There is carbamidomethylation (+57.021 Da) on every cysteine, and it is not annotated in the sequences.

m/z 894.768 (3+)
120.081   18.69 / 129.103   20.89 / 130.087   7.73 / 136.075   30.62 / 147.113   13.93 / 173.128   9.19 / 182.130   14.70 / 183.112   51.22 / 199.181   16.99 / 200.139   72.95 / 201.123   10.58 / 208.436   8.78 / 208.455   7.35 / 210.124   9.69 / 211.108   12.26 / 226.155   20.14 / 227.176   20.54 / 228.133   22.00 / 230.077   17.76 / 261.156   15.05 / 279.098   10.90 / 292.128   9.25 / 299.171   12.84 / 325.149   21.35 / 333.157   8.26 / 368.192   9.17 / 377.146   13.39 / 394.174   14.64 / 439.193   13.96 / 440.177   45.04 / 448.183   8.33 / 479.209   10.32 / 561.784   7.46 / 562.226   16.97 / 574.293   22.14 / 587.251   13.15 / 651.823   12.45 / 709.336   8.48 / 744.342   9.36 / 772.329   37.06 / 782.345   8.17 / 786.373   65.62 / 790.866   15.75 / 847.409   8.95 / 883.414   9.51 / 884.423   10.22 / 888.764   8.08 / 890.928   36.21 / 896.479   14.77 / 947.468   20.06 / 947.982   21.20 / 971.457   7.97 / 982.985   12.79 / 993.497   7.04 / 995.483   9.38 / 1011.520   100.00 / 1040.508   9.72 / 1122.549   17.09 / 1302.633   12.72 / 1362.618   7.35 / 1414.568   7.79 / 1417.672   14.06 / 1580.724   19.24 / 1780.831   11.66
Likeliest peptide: QVNDFNAISIYDYQPKPDANQGGK
Probability: 99%
Modified residues: none
Bonds covered: 13 of 23
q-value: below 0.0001
Precursor neutral mass: 2681.282 Da
Order not fixed by the main ion series: Q1-V2, N3-N6, Y13-Q14, P15-K16, P17-D18, A19-Q21
Interpreted peaks: y1 = 147.11, y3 = 261.16, y6 = 574.29, y8 = 786.37, y10 = 1011.52, y12 = 1302.63, y12²⁺ = 651.82, y13 = 1417.67, y13²⁺ = 709.34, y14 = 1580.72, y14²⁺ = 790.87, y15²⁺ = 847.41, y16 = 1780.83, y16²⁺ = 890.93, y17²⁺ = 947.47, y18²⁺ = 982.99, b2 = 228.13, y1-H2O = 129.10, y1-NH3 = 130.09, y10-H2O = 993.50, y11-NH3 = 1122.55, y11-NH3²⁺ = 561.78, y14-NH3²⁺ = 782.35, b2-H2O = 210.12, b2-NH3 = 211.11, b3-NH3 = 325.15, b4-H2O = 439.19, b4-NH3 = 440.18, b5-NH3 = 587.25, b7-NH3 = 772.33, b8-H2O = 884.42, b9-H2O = 971.46, b12-H2O = 1362.62, a2 = 200.14, p-H2O³⁺ = 888.76, int. IS-CO = 173.13, int. IS-H2O = 183.11, int. IS = 201.12, int. PK = 226.16, int. ND = 230.08, int. YD = 279.10, int. YQ = 292.13, int. NAI = 299.17, int. FNA = 333.16, int. NDF = 377.15, int. DFNA = 448.18, int. SIYD = 479.21, imm. F = 120.08, imm. Y = 136.08

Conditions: Proteolysis: trypsin. Acquisition: HCD on Q Exactive.